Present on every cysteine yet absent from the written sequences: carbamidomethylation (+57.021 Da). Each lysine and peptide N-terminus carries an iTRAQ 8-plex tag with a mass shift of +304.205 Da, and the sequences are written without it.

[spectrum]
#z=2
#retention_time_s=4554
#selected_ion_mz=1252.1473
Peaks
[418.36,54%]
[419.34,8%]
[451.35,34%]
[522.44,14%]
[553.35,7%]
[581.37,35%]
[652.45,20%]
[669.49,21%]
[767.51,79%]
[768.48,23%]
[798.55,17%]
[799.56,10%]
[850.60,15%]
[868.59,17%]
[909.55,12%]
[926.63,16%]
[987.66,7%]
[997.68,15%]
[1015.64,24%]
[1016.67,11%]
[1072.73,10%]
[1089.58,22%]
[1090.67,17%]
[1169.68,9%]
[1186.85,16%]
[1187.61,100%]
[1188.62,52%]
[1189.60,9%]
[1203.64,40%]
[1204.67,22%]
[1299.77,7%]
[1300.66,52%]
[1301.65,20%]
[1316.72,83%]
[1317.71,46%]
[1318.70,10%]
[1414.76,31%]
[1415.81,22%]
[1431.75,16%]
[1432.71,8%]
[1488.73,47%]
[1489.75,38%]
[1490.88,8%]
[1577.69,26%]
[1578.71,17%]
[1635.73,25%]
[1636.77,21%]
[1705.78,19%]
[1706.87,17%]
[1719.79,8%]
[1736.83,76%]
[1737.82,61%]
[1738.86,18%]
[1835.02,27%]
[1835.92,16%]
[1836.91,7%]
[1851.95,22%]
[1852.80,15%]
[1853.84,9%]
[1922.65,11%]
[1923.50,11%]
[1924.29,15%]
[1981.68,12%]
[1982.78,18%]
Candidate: IYADTFGDINYQEFAK
Confidence in the match: 99%
PTMs: only the fixed ones | Formula: C102[13C]14H171N25[15N]2O34 | Calculated mass: 2502.2892 Da | Precursor mass error: -3.7 ppm | Matched intensity: 91% | Backbone bonds with an ion: 15 of 15 | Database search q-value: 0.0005 | Measured neutral mass: 2502.280 Da | Stretches of unproven order: none
Peak labels:
1187.61 → b8
1316.72 → y8
767.51 → b4
1736.83 → y12
1737.82 → y12 iso1
418.36 → b1
1188.62 → b8 iso1
1300.66 → b9
1488.73 → y10
1317.71 → y8 iso1
1203.64 → y7
1489.75 → y10 iso1
581.37 → b2
451.35 → y1
1414.76 → b10
1835.02 → b13
1577.69 → b11
1635.73 → y11
1015.64 → b6
768.48 → b4 iso1
1415.81 → b10 iso1
1089.58 → y6
1204.67 → y7 iso1
1851.95 → y13
669.49 → y3
1636.77 → y11 iso1
652.45 → b3
1301.65 → b9 iso1
1705.78 → b12
1706.87 → b12 iso1
868.59 → b5
1578.71 → b11 iso1
1090.67 → y6 iso1
798.55 → y4
1835.92 → b13 iso1
1431.75 → y9
926.63 → y5 or y13++
997.68 → b6-H2O
1852.80 → y13 iso1
850.60 → b5-H2O
522.44 → y2
909.55 → y5-NH3
1016.67 → b6 iso1
799.56 → y4 iso1
1072.73 → b7
1169.68 → b8-H2O
419.34 → b1 iso1
1719.79 → y12-NH3
1432.71 → y9 iso1
1299.77 → y8-NH3
553.35 → a2
987.66 → a6

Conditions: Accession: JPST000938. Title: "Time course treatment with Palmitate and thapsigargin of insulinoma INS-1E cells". Organism of origin: Rattus rattus. Conditions of this sample: material: INS-1E insulinoma cells; strain: INS-1E. Proteins were subjected to digestion with trypsin. Peptides were fragmented with CID and the spectra were recorded on LTQ Orbitrap Velos. Fragment m/z values are accurate only to about 0.5.